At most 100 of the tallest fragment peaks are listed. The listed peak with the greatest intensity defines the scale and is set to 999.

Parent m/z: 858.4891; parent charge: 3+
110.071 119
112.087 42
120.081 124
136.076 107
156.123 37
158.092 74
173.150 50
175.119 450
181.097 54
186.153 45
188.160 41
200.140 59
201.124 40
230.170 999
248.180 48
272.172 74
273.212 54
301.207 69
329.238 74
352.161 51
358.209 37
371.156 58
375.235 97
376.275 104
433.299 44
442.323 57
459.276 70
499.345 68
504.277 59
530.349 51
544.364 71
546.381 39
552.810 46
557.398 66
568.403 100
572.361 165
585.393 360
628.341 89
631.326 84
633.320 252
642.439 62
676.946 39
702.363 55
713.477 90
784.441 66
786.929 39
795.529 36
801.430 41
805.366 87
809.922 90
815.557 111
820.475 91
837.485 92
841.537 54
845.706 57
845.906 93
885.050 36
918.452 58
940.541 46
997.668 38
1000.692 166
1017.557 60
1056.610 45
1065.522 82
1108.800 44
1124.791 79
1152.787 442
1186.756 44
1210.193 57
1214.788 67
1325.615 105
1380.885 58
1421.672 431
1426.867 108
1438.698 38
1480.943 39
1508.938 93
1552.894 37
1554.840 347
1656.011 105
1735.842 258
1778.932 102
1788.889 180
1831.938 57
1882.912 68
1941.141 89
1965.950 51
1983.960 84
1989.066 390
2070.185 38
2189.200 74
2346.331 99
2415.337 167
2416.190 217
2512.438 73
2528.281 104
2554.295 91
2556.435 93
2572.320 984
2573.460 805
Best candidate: NLK[TMT6plex]PIK[TMT6plex]PMQFLGDEETVR
Chance of being right: 99%
Lower-ranked matches: none close
Calculated mass: 2572.4453 Da
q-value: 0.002
Protein's organism: Homo sapiens
Neutral mass: 2572.445 Da
Residues the ladder does not order: P4-I5, P7-M8, G12-D13, T16-V17
Peak annotations: 112.087 -> immonium R-NH3; 120.081 -> immonium F; 158.092 -> y1-NH3; 175.119 -> y1; 200.140 -> a2; 230.170 -> cleaved tag; 358.209 -> y3-NH3; 375.235 -> y3; 504.277 -> y4; 557.398 -> a3; 568.403 -> int LK[TMT6plex]P; 585.393 -> b3; 633.320 -> y5; 795.529 -> b5; 805.366 -> y7; 820.475 -> y17+++; 885.050 -> b11++; 918.452 -> y8; 1065.522 -> y9; 1124.791 -> a6; 1152.787 -> b6; 1380.885 -> b8; 1421.672 -> y12; 1480.943 -> a9; 1508.938 -> b9; 1656.011 -> b10; 1778.932 -> y13; 1941.141 -> b13; 1989.066 -> y15; 2070.185 -> b14; 2346.331 -> y16; 2573.460 -> precursor

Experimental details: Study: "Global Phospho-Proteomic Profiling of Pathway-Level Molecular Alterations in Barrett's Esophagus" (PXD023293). The sample comes from Homo sapiens. The protease here was trypsin. Instrument: Q Exactive HF-X. Fragment m/z values are singly charged equivalents where a charge could be assigned, and as recorded otherwise.